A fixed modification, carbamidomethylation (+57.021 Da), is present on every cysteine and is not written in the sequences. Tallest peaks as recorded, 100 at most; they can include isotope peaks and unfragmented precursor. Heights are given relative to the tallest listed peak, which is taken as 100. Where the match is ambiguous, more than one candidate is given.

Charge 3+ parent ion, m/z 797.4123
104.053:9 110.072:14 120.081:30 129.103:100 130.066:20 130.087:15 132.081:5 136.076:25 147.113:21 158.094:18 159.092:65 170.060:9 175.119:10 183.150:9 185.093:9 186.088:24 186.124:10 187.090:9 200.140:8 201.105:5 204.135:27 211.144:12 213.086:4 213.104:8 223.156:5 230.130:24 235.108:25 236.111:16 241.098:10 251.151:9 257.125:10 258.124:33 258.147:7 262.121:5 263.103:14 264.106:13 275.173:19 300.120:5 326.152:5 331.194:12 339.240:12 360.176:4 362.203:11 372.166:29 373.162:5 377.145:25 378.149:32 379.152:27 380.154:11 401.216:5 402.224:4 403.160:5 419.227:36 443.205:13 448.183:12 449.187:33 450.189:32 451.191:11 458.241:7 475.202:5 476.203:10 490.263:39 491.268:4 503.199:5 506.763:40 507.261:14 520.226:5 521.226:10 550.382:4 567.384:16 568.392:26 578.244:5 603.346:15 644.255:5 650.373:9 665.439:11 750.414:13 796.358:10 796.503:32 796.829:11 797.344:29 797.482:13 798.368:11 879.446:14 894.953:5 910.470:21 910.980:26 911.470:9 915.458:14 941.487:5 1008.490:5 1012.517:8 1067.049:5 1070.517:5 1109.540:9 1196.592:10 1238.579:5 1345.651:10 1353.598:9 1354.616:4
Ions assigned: 147.113: y1, 204.135: y2, 275.173: y3, 362.203: y4, 419.227: y5, 490.263: y6, 603.346: y7, 750.414: y8, 879.446: y9, 1008.490: y10, 1109.540: y11, 1238.579: y12, 1353.598: y13, 910.470: y17^2, 1067.049: y20^2, 258.124: b2, 372.166: b3, 443.205: b4, 129.103: y1-H2O, 130.087: y1-NH3, 186.124: y2-H2O, 258.147: y3-NH3, 401.216: y5-H2O, 230.130: a2, 257.125: internal ANA, 339.240: internal KPL, 120.081: imm. F, 159.092: imm. W, 491.268: y6 iso1
Best match: WANAKPLKKDETEEFIAGSAGK
Assignment confidence: confident
PTMs: none
Intensity explained: 40%
Bonds covered: 17 of 21
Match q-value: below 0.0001
Source protein: Hyaluronan/mRNA-binding protein domain-containing protein (NCU00225, Q7RZY6)

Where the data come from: The sample derives from Neurospora crassa. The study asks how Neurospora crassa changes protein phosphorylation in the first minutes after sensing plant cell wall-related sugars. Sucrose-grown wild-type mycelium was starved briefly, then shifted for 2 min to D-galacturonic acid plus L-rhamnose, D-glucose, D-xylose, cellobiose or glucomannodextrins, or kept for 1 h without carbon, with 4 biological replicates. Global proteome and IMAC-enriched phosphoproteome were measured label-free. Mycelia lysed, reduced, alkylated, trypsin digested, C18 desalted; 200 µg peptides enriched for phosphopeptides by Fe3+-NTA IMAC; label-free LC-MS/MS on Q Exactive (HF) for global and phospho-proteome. Experimental condition: strain: FGSC 2489; genotype: wild type; medium: Vogel's salts, pre-grown on 2% sucrose; treatment: cellobiose; dose: 0.5%; time: 2 minute. Protein cleavage by trypsin.